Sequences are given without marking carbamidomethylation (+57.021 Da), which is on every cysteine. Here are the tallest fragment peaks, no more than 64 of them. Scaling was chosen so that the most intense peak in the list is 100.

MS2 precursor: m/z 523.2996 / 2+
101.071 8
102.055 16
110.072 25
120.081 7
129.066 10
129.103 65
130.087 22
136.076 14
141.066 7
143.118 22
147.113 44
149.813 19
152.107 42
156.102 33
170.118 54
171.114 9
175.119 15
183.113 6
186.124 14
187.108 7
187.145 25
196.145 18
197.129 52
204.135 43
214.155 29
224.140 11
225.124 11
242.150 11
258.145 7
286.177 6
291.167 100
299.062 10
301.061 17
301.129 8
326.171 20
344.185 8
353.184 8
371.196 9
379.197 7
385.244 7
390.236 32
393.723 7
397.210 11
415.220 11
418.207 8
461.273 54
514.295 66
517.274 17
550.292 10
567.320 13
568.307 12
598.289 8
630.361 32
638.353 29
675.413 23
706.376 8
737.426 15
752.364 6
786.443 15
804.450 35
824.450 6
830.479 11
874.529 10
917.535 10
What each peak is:
a1	101.071
imm(E)	102.055
y1-H2O	129.103
y1-NH3	130.087
AV-CO internal	143.118
y1	147.113
AV internal	171.114
y2-H2O	186.124
y2-NH3	187.108
y2	204.135
a2	214.155
b2-H2O	224.140
b2-NH3	225.124
b2	242.150
AVS internal	258.145
K[+86.0368]A internal	286.177
y3	291.167
EK[+86.0368]-H2O internal	326.171
EK[+86.0368] internal	344.185
b3-H2O	353.184
b3	371.196
K[+86.0368]AV internal	385.244
y4	390.236
y7-H2O²⁺	393.723
EK[+86.0368]A-H2O internal	397.210
EK[+86.0368]A internal	415.220
y5	461.273
precursor-H2O²⁺	514.295
b4-H2O	567.320
b5-H2O	638.353
y6	675.413
b6-H2O	737.426
y7-H2O	786.443
y7	804.450
b7-H2O	824.450
y8	917.535
First choice: QLEK[+86.0368]AVSGK [fairly high]
Formula: C45H80N12O16
Calculated monoisotopic mass: 1044.5815 Da
Precursor error: +3.0 ppm
Bond coverage: 8 of 8
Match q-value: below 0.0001
From protein: 26S proteasome non-ATPase regulatory subunit 3 (Psmd3, P14685)
Protein positions: 77-85
Taxon: Mus musculus
Precursor neutral mass: 1044.585 Da

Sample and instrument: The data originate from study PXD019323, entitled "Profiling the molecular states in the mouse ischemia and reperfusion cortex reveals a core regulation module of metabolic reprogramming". In terms of species, the sample is from Mus musculus. Digestion protease: trypsin. Instrument used: Q Exactive Plus. Fragmentation used: HCD.